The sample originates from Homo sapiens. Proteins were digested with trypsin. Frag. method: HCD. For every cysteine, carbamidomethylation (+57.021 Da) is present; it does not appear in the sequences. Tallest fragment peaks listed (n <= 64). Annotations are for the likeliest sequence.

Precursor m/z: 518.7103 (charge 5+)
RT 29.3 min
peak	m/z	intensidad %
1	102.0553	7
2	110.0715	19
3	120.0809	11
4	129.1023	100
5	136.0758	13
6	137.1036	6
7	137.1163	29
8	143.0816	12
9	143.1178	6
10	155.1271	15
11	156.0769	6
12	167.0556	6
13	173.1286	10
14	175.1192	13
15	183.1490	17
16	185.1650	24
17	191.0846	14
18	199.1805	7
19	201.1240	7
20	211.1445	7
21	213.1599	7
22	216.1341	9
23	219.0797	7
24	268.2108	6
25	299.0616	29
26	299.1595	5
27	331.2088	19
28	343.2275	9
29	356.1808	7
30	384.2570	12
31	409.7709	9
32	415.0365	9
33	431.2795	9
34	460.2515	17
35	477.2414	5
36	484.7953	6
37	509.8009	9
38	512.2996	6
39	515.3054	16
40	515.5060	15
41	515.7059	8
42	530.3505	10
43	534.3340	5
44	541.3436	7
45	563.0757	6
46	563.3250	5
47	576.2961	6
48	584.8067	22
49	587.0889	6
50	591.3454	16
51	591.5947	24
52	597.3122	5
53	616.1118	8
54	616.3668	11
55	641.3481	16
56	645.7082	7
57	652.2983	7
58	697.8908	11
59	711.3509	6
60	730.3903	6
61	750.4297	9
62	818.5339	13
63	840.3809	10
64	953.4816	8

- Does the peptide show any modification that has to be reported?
  None.

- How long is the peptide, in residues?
  It has 23 residues.

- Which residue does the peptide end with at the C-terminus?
  Arginine, written R.

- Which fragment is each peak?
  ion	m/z
y1	175.12
y3	331.21
y4	460.25
y5	597.31
y5(2+)	299.16
y6	711.35
y6(2+)	356.18
y8	953.48
y8(2+)	477.24
y10(2+)	584.81
y11(2+)	641.35
y12(2+)	697.89
y17(3+)	645.71
y20(3+)	750.43
b10(2+)	534.33
y10-NH3(2+)	576.30
b2-NH3	211.14
prec-NH3(5+)	515.31
immonium E	102.06
immonium H	110.07
prec-NH3(5+) isotope	515.51
prec-NH3(5+) 2nd isotope	515.71

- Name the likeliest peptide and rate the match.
  1. KVLGEKGKNIKIISKIENHEGVR	confident

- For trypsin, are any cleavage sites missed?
  Missed after K1, K6, K8, K11 and K15; count 5.

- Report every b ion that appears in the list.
  b10.

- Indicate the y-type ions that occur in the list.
  y1, y3, y4, y5, y6, y8, y10, y11, y12, y17 and y20.

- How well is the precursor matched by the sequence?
  Referenced to the computed m/z of 518.7098, the error is +1.0 ppm.